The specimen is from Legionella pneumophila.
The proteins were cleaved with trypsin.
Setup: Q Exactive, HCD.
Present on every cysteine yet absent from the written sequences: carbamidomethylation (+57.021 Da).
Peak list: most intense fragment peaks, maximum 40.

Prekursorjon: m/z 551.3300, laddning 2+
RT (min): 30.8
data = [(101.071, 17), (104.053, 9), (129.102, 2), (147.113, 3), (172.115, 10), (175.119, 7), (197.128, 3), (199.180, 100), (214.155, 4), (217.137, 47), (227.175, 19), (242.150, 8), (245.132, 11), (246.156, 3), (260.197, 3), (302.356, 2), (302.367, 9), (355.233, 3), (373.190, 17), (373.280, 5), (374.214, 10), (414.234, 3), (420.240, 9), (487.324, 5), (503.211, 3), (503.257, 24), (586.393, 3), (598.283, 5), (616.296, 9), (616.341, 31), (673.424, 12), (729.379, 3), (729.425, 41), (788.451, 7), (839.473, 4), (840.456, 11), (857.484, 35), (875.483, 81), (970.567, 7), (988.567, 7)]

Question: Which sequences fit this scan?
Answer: LISDSVNLLK
Match probability: 99%

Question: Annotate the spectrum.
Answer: y1 147.113 | y2 260.197 | y3 373.280 | y4 487.324 | y5 586.393 | y6 673.424 | y7 788.451 | y8 875.483 | y9 988.567 | b2 227.175 | b7 729.379 | y1-H2O 129.102 | a2 199.180 | internal SVNL 414.234

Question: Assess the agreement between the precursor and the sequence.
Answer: Taking 551.3293 as the calculated m/z, the error equals +1.2 ppm.

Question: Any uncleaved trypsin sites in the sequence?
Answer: No.